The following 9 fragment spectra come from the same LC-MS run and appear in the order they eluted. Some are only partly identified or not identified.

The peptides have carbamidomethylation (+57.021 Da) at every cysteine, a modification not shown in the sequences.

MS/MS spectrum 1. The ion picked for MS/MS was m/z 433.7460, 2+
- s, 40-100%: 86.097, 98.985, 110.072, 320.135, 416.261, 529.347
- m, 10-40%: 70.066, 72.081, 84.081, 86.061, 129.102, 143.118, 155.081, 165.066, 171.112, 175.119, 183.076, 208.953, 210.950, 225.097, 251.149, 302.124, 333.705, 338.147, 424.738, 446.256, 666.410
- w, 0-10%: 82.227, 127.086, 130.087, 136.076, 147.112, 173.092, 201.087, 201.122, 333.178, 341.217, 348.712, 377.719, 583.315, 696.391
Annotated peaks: 416.261 y3, 529.347 y4, 110.072 Imm-H, 86.097 Imm-L/I, 320.135 b3-H2O, 666.410 y5, 183.076 b2-H2O, 333.705 y5^2, 175.119 y1, 251.149 internal HL, 424.738 precursor-H2O^2, 338.147 b3, 173.092 a2, 201.087 b2
Proposed peptide: EAHLIQR [85%]
PTMs: none
Chemical formula: C37H63N13O11
Observed mass: 865.477 Da

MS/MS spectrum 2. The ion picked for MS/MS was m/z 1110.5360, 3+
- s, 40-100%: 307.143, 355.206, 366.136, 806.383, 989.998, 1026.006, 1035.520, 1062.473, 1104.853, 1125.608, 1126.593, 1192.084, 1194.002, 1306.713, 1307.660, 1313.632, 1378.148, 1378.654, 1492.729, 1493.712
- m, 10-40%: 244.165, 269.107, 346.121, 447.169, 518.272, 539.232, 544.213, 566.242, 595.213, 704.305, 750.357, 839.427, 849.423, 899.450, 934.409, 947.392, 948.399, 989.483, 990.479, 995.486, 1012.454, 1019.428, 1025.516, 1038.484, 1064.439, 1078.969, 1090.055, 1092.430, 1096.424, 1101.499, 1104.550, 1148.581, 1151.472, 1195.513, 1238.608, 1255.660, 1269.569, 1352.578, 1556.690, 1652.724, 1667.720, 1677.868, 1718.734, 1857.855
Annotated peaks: 1378.654 y26^2 M+1, 1104.853 precursor-NH3^3, 1492.729 y14, 1378.148 y26^2, 1192.084 y23^2, 989.998 y19^2, 1313.632 y25^2, 1035.520 y9, 355.206 y3, 849.423 y7, 704.305 b6, 750.357 y6, 1652.724 b15, 518.272 y4, 447.169 b4, 1677.868 y16, 1151.472 b10, 839.427 y16^2, 1012.454 b19^2, 948.399 b8 M+1, 1090.055 y21^2, 947.392 b8, 1556.690 b29^2, 995.486 y28^3, 346.121 b3
Proposed peptide: SEETKENEGFTVTAEGKGQ[+0.9840]GTLSVVTMYHAK [80%]
Observed mass: 3328.586 Da

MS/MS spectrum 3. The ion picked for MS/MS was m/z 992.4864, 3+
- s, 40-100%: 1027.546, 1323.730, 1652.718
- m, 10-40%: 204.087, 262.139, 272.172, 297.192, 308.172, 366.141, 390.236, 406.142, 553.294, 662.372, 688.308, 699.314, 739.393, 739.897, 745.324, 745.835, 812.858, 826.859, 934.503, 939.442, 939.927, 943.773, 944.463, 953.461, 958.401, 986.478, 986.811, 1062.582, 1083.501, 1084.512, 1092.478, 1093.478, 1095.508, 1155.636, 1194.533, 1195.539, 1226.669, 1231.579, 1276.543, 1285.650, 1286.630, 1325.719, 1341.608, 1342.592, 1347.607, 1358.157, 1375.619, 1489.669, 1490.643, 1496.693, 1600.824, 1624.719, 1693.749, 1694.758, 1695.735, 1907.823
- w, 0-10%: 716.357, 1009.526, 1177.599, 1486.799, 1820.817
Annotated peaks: no ion series assigned
Proposed peptide: unknown
Observed mass: 2974.437 Da

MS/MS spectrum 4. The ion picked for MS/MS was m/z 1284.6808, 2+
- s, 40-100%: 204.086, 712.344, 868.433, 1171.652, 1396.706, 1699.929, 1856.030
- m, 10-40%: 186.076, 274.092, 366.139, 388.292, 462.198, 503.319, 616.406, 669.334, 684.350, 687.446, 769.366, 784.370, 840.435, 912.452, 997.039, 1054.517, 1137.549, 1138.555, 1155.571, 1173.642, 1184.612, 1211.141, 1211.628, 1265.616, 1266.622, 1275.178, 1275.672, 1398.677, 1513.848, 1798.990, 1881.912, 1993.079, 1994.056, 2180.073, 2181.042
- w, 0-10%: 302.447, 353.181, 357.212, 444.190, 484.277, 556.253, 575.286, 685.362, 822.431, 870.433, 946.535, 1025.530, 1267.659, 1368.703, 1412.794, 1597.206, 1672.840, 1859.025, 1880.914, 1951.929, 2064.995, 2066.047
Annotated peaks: 1171.652 y10, 1396.706 b12, 868.433 b8, 1699.929 y14, 1856.030 y16, 712.344 b6, 769.366 b7, 1275.672 precursor-NH3^2, 388.292 y3, 1054.517 b9, 687.446 y6, 1513.848 y13, 503.319 y4, 1993.079 y17, 997.039 y17^2, 684.350 a6, 1275.178 precursor-H2O^2, 616.406 y5, 1211.141 b21^2, 840.435 a8, 1798.990 y15, 1266.622 b11-H2O M+1, 1138.555 b10-H2O M+1, 1265.616 b11-H2O, 1137.549 b10-H2O, 2180.073 b19, 1155.571 b10, 1881.912 b16 M+1, 462.198 b4, 1412.794 y12, 556.253 internal PQCVA, 1951.929 b17, 946.535 y8, 2064.995 b18, 1880.914 b16, 1368.703 a12, 444.190 b4-H2O, 575.286 b5, 357.212 internal IDK
Proposed peptide: SITCIHGVWTQLPQCVAIDKLK at M+1 [99%]
PTMs: only the fixed ones
Chemical formula: C114H187N31O32S2
Observed mass: 2567.347 Da (M+1 peak)

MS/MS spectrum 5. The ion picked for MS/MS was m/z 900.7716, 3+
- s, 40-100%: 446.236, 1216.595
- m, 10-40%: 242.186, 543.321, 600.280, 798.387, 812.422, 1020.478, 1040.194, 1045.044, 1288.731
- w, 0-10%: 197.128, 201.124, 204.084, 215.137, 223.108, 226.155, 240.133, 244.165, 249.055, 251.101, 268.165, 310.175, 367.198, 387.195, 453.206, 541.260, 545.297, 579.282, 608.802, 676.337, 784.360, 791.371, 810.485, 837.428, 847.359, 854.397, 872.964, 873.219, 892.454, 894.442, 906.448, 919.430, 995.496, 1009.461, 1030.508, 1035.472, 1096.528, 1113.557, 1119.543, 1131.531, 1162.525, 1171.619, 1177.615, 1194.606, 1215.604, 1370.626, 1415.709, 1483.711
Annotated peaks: 1216.595 y11, 446.236 y4, 1020.478 y9, 791.371 y7, 1370.626 b12, 919.430 y8, 1483.711 b13, 1119.543 y10, 197.128 internal PV, 676.337 y6, 240.133 b2-H2O, 608.802 y11^2, 201.124 internal SI, 545.297 y5, 251.101 internal SY, 894.442 precursor-H2O^3, 541.260 internal PVTQN[+0.9840], 223.108 internal SY-CO
Proposed peptide: EKFSDASYQSINIPVTQN[+0.9840]MVPSSR at M+1 [90%]
PTMs: deamidation on N18
Chemical formula: C116H183N31O41S
Observed mass: 2699.293 Da (M+1 peak)

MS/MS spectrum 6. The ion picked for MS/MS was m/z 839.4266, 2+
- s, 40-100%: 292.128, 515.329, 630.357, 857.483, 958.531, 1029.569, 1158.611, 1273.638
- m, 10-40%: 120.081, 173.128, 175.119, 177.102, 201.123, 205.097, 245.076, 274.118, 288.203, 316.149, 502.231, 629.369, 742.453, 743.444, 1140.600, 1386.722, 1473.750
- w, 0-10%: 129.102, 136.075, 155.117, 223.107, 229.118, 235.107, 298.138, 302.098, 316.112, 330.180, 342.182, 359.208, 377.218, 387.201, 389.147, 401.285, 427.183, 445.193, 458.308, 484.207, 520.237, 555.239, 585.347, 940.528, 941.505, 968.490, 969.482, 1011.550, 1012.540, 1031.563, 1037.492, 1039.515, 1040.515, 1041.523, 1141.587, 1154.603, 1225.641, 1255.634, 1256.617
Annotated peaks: 958.531 y9, 1273.638 y12, 1029.569 y10, 630.357 y6, 515.329 y5, 1158.611 y11, 857.483 y8, 292.128 b3, 274.118 b3-H2O, 120.081 Imm-F, 743.444 y7, 177.102 a2, 205.097 b2, 173.128 internal SL-CO, 316.149 internal SLD, 175.119 y1, 201.123 internal SL, 1386.722 y13, 502.231 b5-H2O, 245.076 internal DE, 1140.600 y11-H2O, 288.203 y2, 1473.750 y14, 1255.634 y12-H2O, 458.308 y4, 1256.617 y12-NH3, 387.201 b4-H2O, 316.112 internal DEA, 1011.550 y10-H2O, 1141.587 y11-NH3, 1012.540 y10-NH3, 520.237 b5, 229.118 internal LD, 298.138 internal SLD-H2O, 445.193 internal SLDE, 941.505 y9-NH3, 940.528 y9-H2O, 401.285 y3, 235.107 internal FS
Proposed peptide: GFSLDEATNLN[+0.9840]GGLLR [98%]
PTMs: deamidation on N11
Chemical formula: C72H116N20O26
Observed mass: 1676.839 Da

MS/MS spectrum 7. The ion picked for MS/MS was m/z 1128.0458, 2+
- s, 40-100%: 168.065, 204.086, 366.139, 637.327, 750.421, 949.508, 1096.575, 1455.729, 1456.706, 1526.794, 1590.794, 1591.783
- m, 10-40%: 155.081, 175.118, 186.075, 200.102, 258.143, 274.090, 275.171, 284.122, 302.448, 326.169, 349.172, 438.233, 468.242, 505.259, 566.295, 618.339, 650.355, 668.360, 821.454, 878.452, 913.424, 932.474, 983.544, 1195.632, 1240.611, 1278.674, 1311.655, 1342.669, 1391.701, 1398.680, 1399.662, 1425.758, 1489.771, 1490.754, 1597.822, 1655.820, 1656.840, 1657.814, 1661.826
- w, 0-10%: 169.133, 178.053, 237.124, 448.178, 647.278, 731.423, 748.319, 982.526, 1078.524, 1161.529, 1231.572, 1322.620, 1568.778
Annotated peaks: 1096.575 y9, 637.327 y5, 1590.794 y13, 1526.794 y13-CH4SO, 949.508 y8, 750.421 y6, 821.454 y7, 566.295 y4, 1489.771 y12, 1342.669 y11, 1195.632 y10, 1597.822 y14-CH4SO, 438.233 y3, 1661.826 y14, 932.474 y8-NH3, 1278.674 y11-CH4SO, 258.143 y2-NH3, 275.171 y2, 647.278 b7-H2O, 748.319 b8-H2O, 448.178 b5-H2O
Proposed peptide: GYGSTQATFM[+15.9949]VFQALAQYQK [99%]
PTMs: oxidation on M10
Chemical formula: C102H151N25O31S
Observed mass: 2254.077 Da

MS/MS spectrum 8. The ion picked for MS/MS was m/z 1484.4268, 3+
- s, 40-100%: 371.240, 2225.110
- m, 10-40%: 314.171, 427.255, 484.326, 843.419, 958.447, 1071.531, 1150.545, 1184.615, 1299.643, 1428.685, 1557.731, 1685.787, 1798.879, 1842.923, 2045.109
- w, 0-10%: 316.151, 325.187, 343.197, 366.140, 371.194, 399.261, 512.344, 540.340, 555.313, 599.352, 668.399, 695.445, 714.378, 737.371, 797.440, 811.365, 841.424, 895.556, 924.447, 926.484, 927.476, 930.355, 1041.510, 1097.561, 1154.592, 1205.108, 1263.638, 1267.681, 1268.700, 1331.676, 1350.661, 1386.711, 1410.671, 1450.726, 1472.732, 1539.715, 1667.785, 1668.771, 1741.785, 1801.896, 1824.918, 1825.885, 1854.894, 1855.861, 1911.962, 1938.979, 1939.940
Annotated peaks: 2225.110 y20, 1071.531 b9, 1798.879 y16-NH3, 599.352 b5, 714.378 b6, 1939.940 b16-H2O, 343.197 internal LQT, 841.424 b14-H2O^2, 325.187 internal LQT-H2O
Proposed peptide: LQ[+0.9840]ISRDLEDETLWVEERLPLAQSADYGTNLQTVQLFMK [55%]
Observed mass: 4450.259 Da

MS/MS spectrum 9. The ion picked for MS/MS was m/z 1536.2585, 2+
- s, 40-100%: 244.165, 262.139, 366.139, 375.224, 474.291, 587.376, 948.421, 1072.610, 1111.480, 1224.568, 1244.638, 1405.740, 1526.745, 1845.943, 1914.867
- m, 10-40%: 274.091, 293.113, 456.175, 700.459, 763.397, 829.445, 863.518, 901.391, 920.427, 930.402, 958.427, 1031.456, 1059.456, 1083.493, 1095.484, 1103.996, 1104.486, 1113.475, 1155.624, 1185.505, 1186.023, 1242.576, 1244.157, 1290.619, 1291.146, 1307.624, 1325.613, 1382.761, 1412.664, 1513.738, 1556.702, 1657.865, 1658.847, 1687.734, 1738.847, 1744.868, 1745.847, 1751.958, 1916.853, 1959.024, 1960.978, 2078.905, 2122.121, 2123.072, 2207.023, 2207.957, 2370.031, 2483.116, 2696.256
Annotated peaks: 1224.568 b10, 1111.480 b9, 587.376 y5, 375.224 y3, 474.291 y4, 1845.943 y17, 948.421 b8, 262.139 y2, 1526.745 precursor-NH3^2, 1914.867 b18, 863.518 y7, 1325.613 b11, 700.459 y6, 1959.024 y18, 293.113 internal YE, 1083.493 a9, 1155.624 y9, 1744.868 y16, 1687.734 b15, 1412.664 b12, 1382.761 y12, 2483.116 b22, 1103.996 b20^2, 1307.624 b11-H2O, 920.427 a8, 456.175 internal YEY, 1185.505 b21^2, 1657.865 y15, 1556.702 b14, 2370.031 b21, 1290.619 y23^2, 1095.484 b20-NH3^2, 901.391 b17^2, 930.402 b8-H2O
Proposed peptide: FINDYGTHYITSGSMGGIYEYILVIDK at M+2 [99%]
PTMs: none
Chemical formula: C142H209N31O43S
Observed mass: 3070.502 Da (M+2 peak)

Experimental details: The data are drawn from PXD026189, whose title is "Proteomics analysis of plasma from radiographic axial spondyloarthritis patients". Sample from Homo sapiens. Sample conditions: material: depleted plasma; time: baseline; treatment: none (pre-treatment); clinical group: axial spondyloarthritis, non-responder. For digestion, trypsin was used. Acquisition was done on Q Exactive HF.